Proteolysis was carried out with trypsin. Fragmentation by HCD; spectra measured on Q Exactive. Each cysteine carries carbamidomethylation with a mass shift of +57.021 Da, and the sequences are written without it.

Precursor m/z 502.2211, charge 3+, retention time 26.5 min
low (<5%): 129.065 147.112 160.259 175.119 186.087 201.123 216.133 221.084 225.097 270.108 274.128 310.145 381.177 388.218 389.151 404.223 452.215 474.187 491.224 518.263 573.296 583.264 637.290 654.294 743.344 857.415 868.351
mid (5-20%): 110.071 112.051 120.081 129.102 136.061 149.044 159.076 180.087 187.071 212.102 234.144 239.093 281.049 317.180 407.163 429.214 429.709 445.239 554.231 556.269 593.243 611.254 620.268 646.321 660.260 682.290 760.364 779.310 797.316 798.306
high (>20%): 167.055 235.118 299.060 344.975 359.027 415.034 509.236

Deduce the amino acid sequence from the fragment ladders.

Neutral mass 1503.641 Da (precursor m/z 502.2211, 3+).

y ions, from the C-terminus, starting at water plus a proton (19.018):
y1 147.112: +128.094 = K
y2 234.144: +87.032 = S
y3 381.177: +147.033 = M(+15.99)
y4 452.215: +71.038 = A
y5 509.236: +57.021 = G
y6 637.290: +128.054 = Q
Taking the last y ion from MH+ leaves 867.36 = residues not identified by this step

The b series goes from the N-terminus, and its starting value is a proton (1.007):
b2 235.118: +234.111 = possibly A + Y, or F + S, or H + P (order not shown)
b4 407.163: +172.045 = possibly D + G (order not shown)
b5 554.231: +147.068 = F
b6 611.254: +57.023 = G
b7 682.290: +71.036 = A
b8 797.316: +115.026 = D
b9 868.351: +71.035 = A

Combined: <gap 234.111><gap 172.045>FGADAQGAM[Oxidation]SK. These steps give only the mass of each gap.

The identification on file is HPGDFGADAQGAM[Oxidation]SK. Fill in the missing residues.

HP weighs 234.112, for the gap of 234.111.
GD weighs 172.048, for the gap of 172.045.
Whole peptide: calculated 1503.641 Da, measured 1503.641.

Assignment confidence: 99%
What each peak is: [(110.071, "imm(H)"), (120.081, "imm(F)"), (129.102, "y1-H2O"), (147.112, "y1"), (216.133, "y2-H2O"), (234.144, "y2"), (235.118, "b2"), (270.108, "int(PGD)"), (274.128, "b3-H2O"), (310.145, "y6-H2O^2"), (317.180, "y3-CH4SO"), (381.177, "y3"), (388.218, "y4-CH4SO"), (389.151, "b4-H2O"), (407.163, "b4"), (445.239, "y5-CH4SO"), (452.215, "y4"), (491.224, "y5-H2O"), (509.236, "y5"), (554.231, "b5"), (573.296, "y6-CH4SO"), (593.243, "b6-H2O"), (611.254, "b6"), (620.268, "y6-NH3"), (637.290, "y6"), (654.294, "a7"), (682.290, "b7"), (779.310, "b8-H2O"), (797.316, "b8"), (868.351, "b9")]